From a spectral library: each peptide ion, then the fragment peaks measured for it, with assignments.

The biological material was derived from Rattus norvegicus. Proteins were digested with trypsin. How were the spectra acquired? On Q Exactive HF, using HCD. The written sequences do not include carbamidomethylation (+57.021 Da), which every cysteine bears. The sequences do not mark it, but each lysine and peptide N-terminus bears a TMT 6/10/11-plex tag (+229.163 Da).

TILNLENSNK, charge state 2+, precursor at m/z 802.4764
173.150	6	?
175.157	6	?
176.160	8	?
216.710	6	?
216.728	8	?
216.748	7	?
230.171	86	whole tag
287.194	5	?
303.225	6	a1
304.289	6	?
316.220	5	?
317.203	5	?
331.219	27	b1
344.214	42	?
376.277	26	y1
377.240	6	?
416.308	5	a2
429.303	19	?
430.297	6	?
444.302	26	b2
447.318	4	?
448.277	5	?
457.298	66	?
490.322	11	y2
542.390	8	?
557.389	22	b3
560.401	6	?
562.255	7	?
570.382	100	?
577.345	13	y3
641.460	6	?
659.395	9	?
664.351	4	?
669.452	78	?
671.429	21	b4
689.361	6	?
691.395	18	y4
771.402	4	?
774.421	7	?
780.470	8	?
784.513	17	b5
785.473	19	?
793.477	12	prec-18^2
793.965	43	prec-17^2
804.144	4	?
820.441	15	y5
913.559	10	b6
933.521	10	y6
1006.531	5	?
1027.606	6	b7
1043.625	6	?
1046.523	8	?
1047.565	18	y7
1160.653	17	y8
1176.644	4	?
1228.692	5	b9
1273.730	11	y9
1374.772	5	?
1375.790	6	?
1429.794	6	?
1445.816	8	?
1446.818	27	?
1447.809	30	?
1448.812	35	?
Estimated confidence: high

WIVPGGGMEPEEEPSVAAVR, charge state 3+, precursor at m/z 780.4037
102.056	12	imm E
104.053	27	imm M
110.072	3	?
120.081	6	?
136.076	3	?
175.119	14	y1
185.093	3	internal-PS
199.108	19	internal-EP-28
212.104	5	internal-PGG
227.103	29	internal-EP
230.170	17	whole tag
241.084	4	internal-EE-18
248.182	7	?
259.092	7	internal-EE
261.092	5	internal-ME
269.125	17	internal-PGGG
304.307	4	?
324.168	4	?
338.137	4	internal-EPE-18
345.226	5	y3
350.213	5	y7^2
356.146	20	internal-EPE
376.277	11	?
380.158	4	?
400.166	4	internal-PGGGM
416.255	22	b1
457.197	4	?
485.188	17	internal-EPEE
489.364	3	?
501.217	4	?
501.340	3	a2
515.334	3	y5
529.211	16	internal-PGGGME
529.338	35	b2
583.302	5	y11-18^2
592.300	16	y11^2
600.411	5	a3
602.358	6	y6
627.404	4	?
628.403	100	b3
682.397	3	y7-17
684.375	5	?
699.416	84	y7
749.861	3	?
762.412	5	?
763.435	3	?
782.480	3	b5
828.459	22	y8
839.503	4	b6
860.440	4	?
896.521	50	b7
939.497	3	y9-18
957.501	28	y9
999.569	4	a8
1027.562	14	b8
1086.547	11	y10
1091.125	5	?
1093.109	3	?
1128.623	8	?
1129.610	4	?
1156.608	27	b9
1166.592	3	?
1183.598	69	y11
1312.641	3	y12
Estimated confidence: high

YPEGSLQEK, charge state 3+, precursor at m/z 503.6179
101.071	22	imm Q
102.056	13	imm E
110.072	34	?
112.088	7	?
120.081	24	?
133.043	6	?
136.076	12	imm Y
149.045	11	?
158.092	8	?
167.055	10	?
173.130	6	?
175.120	28	?
213.087	8	?
215.114	6	?
216.644	12	?
216.667	26	?
216.692	9	?
217.200	10	?
217.240	5	?
230.171	53	whole tag
241.082	5	?
242.151	5	internal-LQ
245.648	7	?
248.181	21	?
281.052	6	?
299.062	33	?
304.305	6	?
308.188	13	y3-18^2
344.978	9	?
359.028	5	?
365.237	6	a1
376.276	100	y1
393.234	36	b1
415.038	8	?
415.735	6	?
433.300	7	?
444.281	5	?
447.317	5	?
473.331	11	?
482.281	5	?
482.924	5	?
486.326	41	?
487.310	95	y2-18
505.319	72	y2
507.317	5	?
515.303	6	?
562.338	5	?
615.358	5	?
616.350	36	y3-17
619.330	18	b3
633.378	37	y3
635.375	6	?
663.370	14	?
676.353	30	b4
735.388	14	a5
745.373	36	b5-18
763.384	61	b5
776.451	6	?
833.466	6	?
848.475	10	?
849.459	9	?
850.461	20	?
852.459	14	?
876.459	13	?
Estimated confidence: high

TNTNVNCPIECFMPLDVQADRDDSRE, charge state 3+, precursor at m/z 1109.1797
110.072	9	?
120.081	5	imm F
123.238	11	?
123.275	19	?
123.312	15	?
123.349	5	?
138.055	13	?
168.066	11	?
185.092	6	?
186.076	5	?
204.087	18	?
230.170	15	whole tag
248.182	7	?
262.151	7	?
274.092	5	?
304.304	6	?
331.218	8	b1
340.188	5	internal-PIE
366.138	9	?
376.276	6	?
385.171	8	?
389.178	42	y6^2
391.194	100	y3
445.261	5	b2
456.211	6	?
506.221	18	y4
517.248	6	?
595.774	98	y10^2
660.353	9	b4
758.353	13	y13^2
759.428	13	b5
776.399	6	?
800.352	9	?
823.869	4	y14^2
838.405	5	?
873.463	13	b6
977.431	8	y16^2
977.920	9	?
1033.497	25	b7
1066.173	13	?
1066.492	17	?
1077.619	11	?
1094.514	7	?
1094.832	8	?
1100.551	5	?
1103.177	14	prec-18^3
1103.501	37	prec-17^3
1147.018	7	y19^2
1190.531	5	y10
1196.621	6	?
1243.622	7	b9
1284.557	6	?
1372.666	7	b10
1410.687	8	?
1411.157	10	?
1441.650	5	?
1459.655	5	b23-17^2
1468.159	28	b23^2
1498.658	17	y13-17
1584.690	9	?
1810.834	6	b13
1811.804	5	?
2135.985	11	b16
2137.948	6	?
Estimated confidence: high